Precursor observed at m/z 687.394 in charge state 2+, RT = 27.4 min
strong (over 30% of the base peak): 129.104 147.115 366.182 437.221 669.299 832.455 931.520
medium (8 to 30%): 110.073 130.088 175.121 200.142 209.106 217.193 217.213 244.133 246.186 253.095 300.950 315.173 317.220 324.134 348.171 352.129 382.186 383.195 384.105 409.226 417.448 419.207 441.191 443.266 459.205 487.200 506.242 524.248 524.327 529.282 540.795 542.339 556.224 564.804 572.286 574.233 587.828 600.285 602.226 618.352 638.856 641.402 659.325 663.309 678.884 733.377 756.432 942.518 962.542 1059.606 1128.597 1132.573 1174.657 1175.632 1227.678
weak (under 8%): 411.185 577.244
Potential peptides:
* AKDKVVDATEAVK (prob. 99%)
Modifications: none | Elemental formula: C59H104N16O21 | Theoretical neutral mass: 1372.7562 Da | Share of listed intensity explained: 49% | Backbone bonds with an ion: 9 of 12 | Observed mass: 1372.773 Da | Order taken from the database: A1-K2, A8-E10
Explained peaks:
147.115  y1
246.186  y2
317.220  y3
618.352  y6
733.377  y7
832.455  y8
931.520  y9
1059.606  y10
1174.657  y11
587.828  y11++
200.142  b2
315.173  b3
443.266  b4
542.339  b5
641.402  b6
756.432  b7
529.282  b10++
1128.597  b11
564.804  b11++
1227.678  b12
129.104  y1-H2O
130.088  y1-NH3
524.327  b5-H2O
678.884  precursor-NH3++

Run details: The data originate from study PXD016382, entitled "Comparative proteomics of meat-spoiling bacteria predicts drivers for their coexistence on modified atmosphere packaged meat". Sample details: material: bacterial cells; medium: meat simulation medium; time: exponential growth phase. The proteins were cleaved with trypsin. Instrument and fragmentation method: Q Exactive HF-X, HCD.